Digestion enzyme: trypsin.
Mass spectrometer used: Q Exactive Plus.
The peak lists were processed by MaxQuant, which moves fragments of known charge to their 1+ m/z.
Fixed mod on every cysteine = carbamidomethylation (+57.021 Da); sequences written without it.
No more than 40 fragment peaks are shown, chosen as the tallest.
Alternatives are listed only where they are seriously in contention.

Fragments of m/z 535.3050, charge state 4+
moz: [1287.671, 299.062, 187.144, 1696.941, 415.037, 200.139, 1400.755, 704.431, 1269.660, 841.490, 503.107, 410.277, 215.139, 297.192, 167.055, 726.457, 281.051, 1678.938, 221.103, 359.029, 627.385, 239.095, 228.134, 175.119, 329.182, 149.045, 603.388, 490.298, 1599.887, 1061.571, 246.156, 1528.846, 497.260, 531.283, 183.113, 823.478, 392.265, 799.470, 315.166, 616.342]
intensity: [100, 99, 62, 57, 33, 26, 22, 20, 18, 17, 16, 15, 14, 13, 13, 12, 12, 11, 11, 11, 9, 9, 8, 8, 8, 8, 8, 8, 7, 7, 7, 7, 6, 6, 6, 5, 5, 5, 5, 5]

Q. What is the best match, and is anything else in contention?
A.
* TLNLPAKLPEGYHTLTLTR	0.99

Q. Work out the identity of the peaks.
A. 175.119 (y_1+), 187.144 (a_2+), 200.139 (internal AK), 215.139 (b_2+), 228.134 (internal LN), 297.192 (internal PAK), 329.182 (b_3+), 410.277 (internal LPAK), 490.298 (y_4+), 603.388 (y_5+), 704.431 (y_6+), 823.478 (y_7-H2O+), 841.490 (y_7+), 1061.571 (y_9+), 1269.660 (y_11-H2O+), 1287.671 (y_11+), 1400.755 (y_12+), 1528.846 (y_13+), 1599.887 (y_14+), 1678.938 (y_15-H2O+), 1696.941 (y_15+)

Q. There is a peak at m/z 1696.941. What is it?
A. The ion observed at m/z 1696.941 is y_15+. It represents the last 15 residues (PAKLPEGYHTLTLTR), charge 1+.

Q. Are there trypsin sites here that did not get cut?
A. The enzyme failed to cut after K7, giving a count of 1.